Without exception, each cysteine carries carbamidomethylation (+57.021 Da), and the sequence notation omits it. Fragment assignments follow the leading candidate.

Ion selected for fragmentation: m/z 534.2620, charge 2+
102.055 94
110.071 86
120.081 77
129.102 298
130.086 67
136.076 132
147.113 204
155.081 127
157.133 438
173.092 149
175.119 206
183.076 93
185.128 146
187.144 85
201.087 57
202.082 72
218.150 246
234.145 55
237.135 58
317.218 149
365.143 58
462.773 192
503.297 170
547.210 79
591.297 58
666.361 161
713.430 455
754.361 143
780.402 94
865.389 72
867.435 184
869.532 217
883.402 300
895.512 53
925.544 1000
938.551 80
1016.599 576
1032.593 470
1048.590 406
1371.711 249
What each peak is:
y1 147.113
y2 218.150
y3 317.218
y4 503.297
y5 666.361
y6 780.402
y7 867.435
b2 201.087
y1-H2O 129.102
y1-NH3 130.086
b2-H2O 183.076
b5-H2O 547.210
a1 102.055
a2 173.092
int. SNY 365.143
immonium Y 136.076
Peptide: EASNYWVAK
Estimated confidence: high, 99%
Modifications: none; Precursor error: +1.0 ppm; Share of listed intensity explained: 28%; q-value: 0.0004; Measured neutral mass: 1066.509 Da

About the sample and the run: Origin (species): Nicotiana benthamiana. Conditions of this sample: material: leaf nuclear fractions and isolated Cajal bodies; extract: fluorescence-activated sorted nuclei and particles, crosslink reversed; method: label-free, Orbitrap Exploris 480, top20 HCD; pooled peak list. Proteins were cut into peptides with trypsin. Fragment m/z values are singly charged equivalents where a charge could be assigned, and as recorded otherwise.